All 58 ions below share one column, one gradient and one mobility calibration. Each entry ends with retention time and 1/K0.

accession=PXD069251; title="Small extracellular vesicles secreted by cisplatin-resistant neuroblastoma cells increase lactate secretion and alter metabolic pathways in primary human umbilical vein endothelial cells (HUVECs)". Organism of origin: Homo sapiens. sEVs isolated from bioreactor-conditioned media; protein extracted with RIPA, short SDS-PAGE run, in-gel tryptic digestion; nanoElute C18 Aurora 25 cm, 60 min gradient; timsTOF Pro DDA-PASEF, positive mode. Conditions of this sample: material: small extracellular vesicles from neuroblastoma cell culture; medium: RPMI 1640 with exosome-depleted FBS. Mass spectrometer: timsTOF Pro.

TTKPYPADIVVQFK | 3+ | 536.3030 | 32.2 min | 0.847
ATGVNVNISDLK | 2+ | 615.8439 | 28.8 min | 0.925
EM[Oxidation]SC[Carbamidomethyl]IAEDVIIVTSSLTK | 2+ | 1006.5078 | 55.3 min | 1.158
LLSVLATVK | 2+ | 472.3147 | 33.8 min | 0.812
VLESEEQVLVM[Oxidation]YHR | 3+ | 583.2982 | 28.1 min | 0.867
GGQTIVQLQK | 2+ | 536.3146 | 18.7 min | 0.851
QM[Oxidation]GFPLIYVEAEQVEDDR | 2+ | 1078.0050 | 47.1 min | 1.182
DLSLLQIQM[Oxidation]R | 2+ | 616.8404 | 37.4 min | 0.898
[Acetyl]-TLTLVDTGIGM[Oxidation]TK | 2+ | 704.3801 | 38.7 min | 0.991
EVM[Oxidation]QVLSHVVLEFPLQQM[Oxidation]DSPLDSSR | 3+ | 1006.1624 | 48.4 min | 1.030
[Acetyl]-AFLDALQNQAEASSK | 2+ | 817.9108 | 39.2 min | 1.050
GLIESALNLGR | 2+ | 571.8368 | 39.9 min | 0.887
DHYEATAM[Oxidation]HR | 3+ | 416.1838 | 8.8 min | 0.730
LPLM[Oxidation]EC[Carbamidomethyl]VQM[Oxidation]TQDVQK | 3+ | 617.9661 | 24.2 min | 0.855
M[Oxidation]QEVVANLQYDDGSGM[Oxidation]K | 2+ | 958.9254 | 23.8 min | 1.103
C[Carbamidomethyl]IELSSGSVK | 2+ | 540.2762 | 18.1 min | 0.855
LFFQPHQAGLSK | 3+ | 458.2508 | 24.8 min | 0.755
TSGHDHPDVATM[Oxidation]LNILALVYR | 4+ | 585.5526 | 46.7 min | 0.881
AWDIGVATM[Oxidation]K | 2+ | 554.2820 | 27.5 min | 0.862
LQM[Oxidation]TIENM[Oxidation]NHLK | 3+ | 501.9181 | 12.6 min | 0.784
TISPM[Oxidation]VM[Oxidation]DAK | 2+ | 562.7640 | 13.4 min | 0.871
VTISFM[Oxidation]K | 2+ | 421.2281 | 21.5 min | 0.756
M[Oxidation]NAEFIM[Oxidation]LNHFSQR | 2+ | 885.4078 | 29.1 min | 1.124
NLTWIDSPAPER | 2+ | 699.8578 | 32.2 min | 0.953
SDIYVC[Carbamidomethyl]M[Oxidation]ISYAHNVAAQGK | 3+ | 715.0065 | 27.5 min | 0.934
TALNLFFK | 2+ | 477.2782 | 41.0 min | 0.817
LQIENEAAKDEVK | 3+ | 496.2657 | 16.6 min | 0.791
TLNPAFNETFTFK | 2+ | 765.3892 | 40.0 min | 1.016
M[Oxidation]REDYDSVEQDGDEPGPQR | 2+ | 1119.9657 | 15.4 min | 1.135
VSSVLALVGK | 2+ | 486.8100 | 34.6 min | 0.830
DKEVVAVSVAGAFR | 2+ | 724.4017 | 31.0 min | 0.986
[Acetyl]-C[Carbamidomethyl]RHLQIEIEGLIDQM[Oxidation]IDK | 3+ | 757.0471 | 36.4 min | 0.916
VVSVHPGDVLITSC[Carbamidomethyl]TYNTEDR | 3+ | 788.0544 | 30.8 min | 0.917
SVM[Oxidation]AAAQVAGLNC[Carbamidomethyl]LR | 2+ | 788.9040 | 30.1 min | 1.023
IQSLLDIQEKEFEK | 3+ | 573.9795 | 34.2 min | 0.833
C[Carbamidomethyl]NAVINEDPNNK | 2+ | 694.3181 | 13.0 min | 0.940
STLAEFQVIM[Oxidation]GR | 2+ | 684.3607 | 34.2 min | 0.944
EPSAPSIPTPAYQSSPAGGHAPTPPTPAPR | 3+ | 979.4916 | 29.4 min | 1.005
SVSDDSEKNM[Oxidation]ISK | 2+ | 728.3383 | 9.5 min | 0.986
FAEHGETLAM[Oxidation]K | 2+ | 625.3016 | 11.3 min | 0.939
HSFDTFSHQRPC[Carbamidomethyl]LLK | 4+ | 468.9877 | 20.9 min | 0.791
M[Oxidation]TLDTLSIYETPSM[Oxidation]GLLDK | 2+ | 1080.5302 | 43.5 min | 1.196
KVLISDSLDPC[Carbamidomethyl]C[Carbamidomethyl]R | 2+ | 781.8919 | 24.6 min | 1.019
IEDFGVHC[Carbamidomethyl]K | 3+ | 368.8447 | 14.7 min | 0.712
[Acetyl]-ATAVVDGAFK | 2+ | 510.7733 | 29.3 min | 0.814
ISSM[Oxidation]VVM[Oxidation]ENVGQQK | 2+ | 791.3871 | 17.2 min | 1.024
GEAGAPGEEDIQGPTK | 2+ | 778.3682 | 16.5 min | 0.973
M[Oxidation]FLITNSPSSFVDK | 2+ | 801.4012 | 37.2 min | 1.035
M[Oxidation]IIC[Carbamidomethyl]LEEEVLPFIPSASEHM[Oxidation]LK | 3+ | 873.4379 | 50.5 min | 1.103
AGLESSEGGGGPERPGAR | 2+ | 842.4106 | 11.0 min | 1.088
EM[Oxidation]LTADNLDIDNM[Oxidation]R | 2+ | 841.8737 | 27.3 min | 1.039
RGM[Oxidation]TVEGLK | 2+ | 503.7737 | 9.7 min | 0.825
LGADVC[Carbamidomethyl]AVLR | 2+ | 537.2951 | 29.7 min | 0.832
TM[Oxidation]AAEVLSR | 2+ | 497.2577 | 14.6 min | 0.823
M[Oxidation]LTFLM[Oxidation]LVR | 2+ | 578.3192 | 44.7 min | 0.882
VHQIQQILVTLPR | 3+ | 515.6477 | 34.5 min | 0.779
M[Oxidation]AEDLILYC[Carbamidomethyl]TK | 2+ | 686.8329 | 30.8 min | 0.973
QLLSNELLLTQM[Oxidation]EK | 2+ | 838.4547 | 37.7 min | 1.061